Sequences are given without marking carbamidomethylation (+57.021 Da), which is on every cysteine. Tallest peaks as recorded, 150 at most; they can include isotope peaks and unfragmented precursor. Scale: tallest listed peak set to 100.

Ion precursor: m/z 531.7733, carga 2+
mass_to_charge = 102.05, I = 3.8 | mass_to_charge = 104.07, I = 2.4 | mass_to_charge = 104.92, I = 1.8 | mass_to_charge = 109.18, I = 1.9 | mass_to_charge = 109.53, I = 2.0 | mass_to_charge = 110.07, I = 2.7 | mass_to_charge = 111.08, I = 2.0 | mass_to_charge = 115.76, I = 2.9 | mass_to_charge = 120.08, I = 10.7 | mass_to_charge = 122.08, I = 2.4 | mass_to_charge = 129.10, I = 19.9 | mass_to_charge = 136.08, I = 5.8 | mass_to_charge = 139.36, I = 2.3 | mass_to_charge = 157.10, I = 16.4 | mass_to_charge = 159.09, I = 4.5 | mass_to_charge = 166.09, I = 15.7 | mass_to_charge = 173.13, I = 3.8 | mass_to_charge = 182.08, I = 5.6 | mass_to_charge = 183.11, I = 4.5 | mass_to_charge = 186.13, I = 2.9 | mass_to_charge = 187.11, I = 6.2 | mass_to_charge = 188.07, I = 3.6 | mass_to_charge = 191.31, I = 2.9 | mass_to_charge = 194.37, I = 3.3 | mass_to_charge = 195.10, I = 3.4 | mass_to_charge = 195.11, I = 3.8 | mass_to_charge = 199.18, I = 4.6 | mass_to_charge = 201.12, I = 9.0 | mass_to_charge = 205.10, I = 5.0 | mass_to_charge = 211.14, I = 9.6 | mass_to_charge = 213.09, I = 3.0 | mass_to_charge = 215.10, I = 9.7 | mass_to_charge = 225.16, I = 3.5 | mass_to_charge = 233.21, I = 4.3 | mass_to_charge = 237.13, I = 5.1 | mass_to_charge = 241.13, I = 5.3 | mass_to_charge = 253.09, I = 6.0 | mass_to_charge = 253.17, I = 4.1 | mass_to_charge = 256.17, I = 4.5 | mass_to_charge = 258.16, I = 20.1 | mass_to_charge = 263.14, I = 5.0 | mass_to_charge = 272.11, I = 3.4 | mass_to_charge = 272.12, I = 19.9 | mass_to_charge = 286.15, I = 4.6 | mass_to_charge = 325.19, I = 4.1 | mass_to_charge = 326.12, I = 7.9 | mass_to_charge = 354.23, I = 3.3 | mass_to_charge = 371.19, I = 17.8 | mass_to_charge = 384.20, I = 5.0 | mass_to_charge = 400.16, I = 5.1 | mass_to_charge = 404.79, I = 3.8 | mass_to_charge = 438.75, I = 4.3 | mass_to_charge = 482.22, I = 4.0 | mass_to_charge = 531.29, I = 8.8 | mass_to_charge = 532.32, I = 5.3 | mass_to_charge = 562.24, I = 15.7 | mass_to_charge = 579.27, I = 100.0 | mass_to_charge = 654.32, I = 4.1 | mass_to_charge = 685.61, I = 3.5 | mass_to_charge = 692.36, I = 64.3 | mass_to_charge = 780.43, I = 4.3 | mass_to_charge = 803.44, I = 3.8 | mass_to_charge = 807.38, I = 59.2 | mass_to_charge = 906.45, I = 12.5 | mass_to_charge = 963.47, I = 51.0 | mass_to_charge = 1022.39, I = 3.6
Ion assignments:
  326.12 y2+ +FC
  482.22 y3+ +R
  579.27 y4+ +P
  692.36 y5+ +I
  807.38 y6+ +D
  906.45 y7+ +V
  963.47 y8+ +G
  157.10 b2+ +VG
  256.17 b3+ +V
  371.19 b4+ +D
  562.24 y4-NH3+
  129.10 a2+
  187.11 internal VD-CO
  211.14 internal IP
  215.10 internal VD
  272.12 internal GVD
  120.08 immonium F
Call: VGVDIPRFC [99%]
Modified residues: only the fixed ones
Formula: C47H75N13O13S
Error: -0.7 ppm
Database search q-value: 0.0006
Specificity: one end was not made by the enzyme

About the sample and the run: The biological source of the sample is Caenorhabditis elegans. Experimental condition: strain: syp-4::ha(ie29); gfp::cosa-1(meIs8); genotype: HA-tagged SYP-4, GFP-tagged COSA-1; material: meiotic nuclei from germline; time: young adult (48 hours after L1); medium: peptone-enriched nematode growth medium with E. coli OP50; treatment: bait: anti-HA antibody (SYP-4::HA); extract: anti-HA immunoprecipitation, in-gel digestion. Proteolysis was carried out with chymotrypsin.